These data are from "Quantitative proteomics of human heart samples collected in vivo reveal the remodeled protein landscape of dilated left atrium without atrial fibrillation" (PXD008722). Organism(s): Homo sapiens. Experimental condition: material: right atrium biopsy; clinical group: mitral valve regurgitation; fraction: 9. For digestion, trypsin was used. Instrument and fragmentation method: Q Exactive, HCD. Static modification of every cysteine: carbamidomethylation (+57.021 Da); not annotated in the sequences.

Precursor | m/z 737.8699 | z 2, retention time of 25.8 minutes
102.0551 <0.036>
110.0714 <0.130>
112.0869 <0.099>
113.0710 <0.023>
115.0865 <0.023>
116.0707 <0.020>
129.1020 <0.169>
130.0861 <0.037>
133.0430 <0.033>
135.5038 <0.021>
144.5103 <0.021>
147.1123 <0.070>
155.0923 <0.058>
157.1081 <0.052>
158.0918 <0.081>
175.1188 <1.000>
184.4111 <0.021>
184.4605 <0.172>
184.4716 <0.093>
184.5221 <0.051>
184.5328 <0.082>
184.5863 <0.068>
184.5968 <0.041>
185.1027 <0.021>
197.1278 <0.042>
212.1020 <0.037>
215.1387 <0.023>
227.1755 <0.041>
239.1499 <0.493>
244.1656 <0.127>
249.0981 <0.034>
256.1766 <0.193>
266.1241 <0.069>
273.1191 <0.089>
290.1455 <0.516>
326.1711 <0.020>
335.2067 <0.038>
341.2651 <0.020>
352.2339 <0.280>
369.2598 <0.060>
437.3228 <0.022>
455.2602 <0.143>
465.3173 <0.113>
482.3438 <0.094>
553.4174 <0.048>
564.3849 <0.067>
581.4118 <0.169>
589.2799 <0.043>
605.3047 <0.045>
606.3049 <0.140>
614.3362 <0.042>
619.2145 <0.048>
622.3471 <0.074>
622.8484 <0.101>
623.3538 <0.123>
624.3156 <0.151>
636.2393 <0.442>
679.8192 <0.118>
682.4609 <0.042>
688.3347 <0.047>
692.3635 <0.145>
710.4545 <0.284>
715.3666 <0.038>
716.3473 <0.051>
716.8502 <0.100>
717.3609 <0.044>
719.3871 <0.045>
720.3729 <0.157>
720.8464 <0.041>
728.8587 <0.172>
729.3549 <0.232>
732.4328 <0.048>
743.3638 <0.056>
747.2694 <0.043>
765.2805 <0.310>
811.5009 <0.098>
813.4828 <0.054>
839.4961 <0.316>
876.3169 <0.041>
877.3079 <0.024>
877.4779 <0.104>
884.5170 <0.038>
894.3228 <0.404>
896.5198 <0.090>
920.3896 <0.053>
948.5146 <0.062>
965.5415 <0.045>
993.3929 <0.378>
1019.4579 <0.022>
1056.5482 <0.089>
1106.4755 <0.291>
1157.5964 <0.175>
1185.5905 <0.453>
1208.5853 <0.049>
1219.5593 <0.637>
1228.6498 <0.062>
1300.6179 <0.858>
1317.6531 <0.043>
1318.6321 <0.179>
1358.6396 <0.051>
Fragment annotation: 175.1188 y1 +R, 290.1455 y2 +D, 636.2393 y5 +GCE, 765.2805 y6 +E, 894.3228 y7 +E, 993.3929 y8 +V, 1106.4755 y9 +L, 1219.5593 y10 +L, 688.3347 y11 2+ +R, 256.1766 b2 +VR, 369.2598 b3 +L, 482.3438 b4 +L, 581.4118 b5 +V, 710.4545 b6 +E, 839.4961 b7 +E, 896.5198 b8 +G, 1056.5482 b9 +C, 1185.5905 b10 +E, 1300.6179 b11 +D, 157.1081 y1-H2O, 158.0918 y1-NH3, 273.1191 y2-NH3, 619.2145 y5-NH3, 747.2694 y6-H2O, 876.3169 y7-H2O, 1358.6396 y11-NH3, 679.8192 y11-NH3 2+, 239.1499 b2-NH3, 352.2339 b3-NH3, 465.3173 b4-NH3, 564.3849 b5-NH3, 341.2651 a3, 553.4174 a5, 682.4609 a6, 811.5009 a7, 1157.5964 a10, 728.8587 precursor-H2O 2+, 729.3549 precursor-NH3 2+, 227.1755 internal-LL, 102.0551 immonium E, 112.0869 immonium R-NH3, 133.0430 immonium C(cam)
Best hit: VRLLVEEGCEDR
Confidence in the match: high, 99%
PTMs: only the fixed ones | Explained intensity: 70% | Cleavages seen: 11 of 11 | Protein's organism: Homo sapiens | Observed mass: 1473.725 Da | Residues whose order the peaks leave open: none